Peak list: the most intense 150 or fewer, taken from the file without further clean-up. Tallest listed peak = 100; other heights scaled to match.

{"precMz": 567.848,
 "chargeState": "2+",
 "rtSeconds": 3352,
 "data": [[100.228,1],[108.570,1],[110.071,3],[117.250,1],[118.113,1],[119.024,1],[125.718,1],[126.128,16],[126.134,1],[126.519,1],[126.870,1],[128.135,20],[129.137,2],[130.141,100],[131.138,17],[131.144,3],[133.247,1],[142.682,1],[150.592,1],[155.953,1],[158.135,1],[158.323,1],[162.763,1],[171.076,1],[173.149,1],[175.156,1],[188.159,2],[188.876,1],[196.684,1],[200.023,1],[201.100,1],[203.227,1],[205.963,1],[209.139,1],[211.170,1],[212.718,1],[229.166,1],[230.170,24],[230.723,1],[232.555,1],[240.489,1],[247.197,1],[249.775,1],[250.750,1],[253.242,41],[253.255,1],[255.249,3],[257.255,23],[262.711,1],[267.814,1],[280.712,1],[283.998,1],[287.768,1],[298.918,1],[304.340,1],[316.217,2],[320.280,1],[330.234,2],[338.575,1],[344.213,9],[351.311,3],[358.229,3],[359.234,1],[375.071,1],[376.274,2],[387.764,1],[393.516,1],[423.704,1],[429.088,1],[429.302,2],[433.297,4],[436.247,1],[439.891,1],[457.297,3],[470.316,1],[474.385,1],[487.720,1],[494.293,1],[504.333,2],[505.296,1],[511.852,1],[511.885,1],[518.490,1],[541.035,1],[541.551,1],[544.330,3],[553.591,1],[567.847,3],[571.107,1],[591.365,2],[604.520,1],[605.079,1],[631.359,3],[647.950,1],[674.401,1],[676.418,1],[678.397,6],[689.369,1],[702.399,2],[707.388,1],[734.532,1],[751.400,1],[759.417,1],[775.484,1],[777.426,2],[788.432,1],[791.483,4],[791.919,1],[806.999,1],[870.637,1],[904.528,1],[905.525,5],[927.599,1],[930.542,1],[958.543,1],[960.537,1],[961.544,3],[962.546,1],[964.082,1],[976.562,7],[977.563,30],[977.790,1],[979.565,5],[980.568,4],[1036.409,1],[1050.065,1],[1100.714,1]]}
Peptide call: (tmt)-NLSASGK(tmt)
Match confidence: moderate
Next best: (tmt)-NLSSAGK(tmt) (very weak)
Precursor neutral mass: 1133.681 Da
Fragment matches, taking the likeliest candidate: 126.128 (reporter ion); 126.134 (reporter ion); 128.135 (reporter ion); 129.137 (reporter ion); 130.141 (reporter ion); 131.138 (reporter ion); 131.144 (reporter ion); 230.170 (whole tag); 316.217 (a1); 344.213 (b1); 376.274 (y1); 429.302 (a2); 433.297 (y2); 457.297 (b2); 544.330 (b3); 567.847 (p(2+)); 591.365 (y4); 674.401 (a5); 678.397 (y5); 702.399 (b5); 759.417 (b6); 791.483 (y6)

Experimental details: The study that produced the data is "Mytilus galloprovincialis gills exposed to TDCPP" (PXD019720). The biological source of the sample is Mytilus galloprovincialis. Conditions of this sample: run type: fraction series; material: gills; mixed conditions: control, solvent control (acetone) and TDCPP 10 µg/L at 7 and 28 days; extract: high pH reversed-phase peptide fraction; fraction: fraction 6. Protein cleavage by trypsin. Source instrument: LTQ Orbitrap Elite.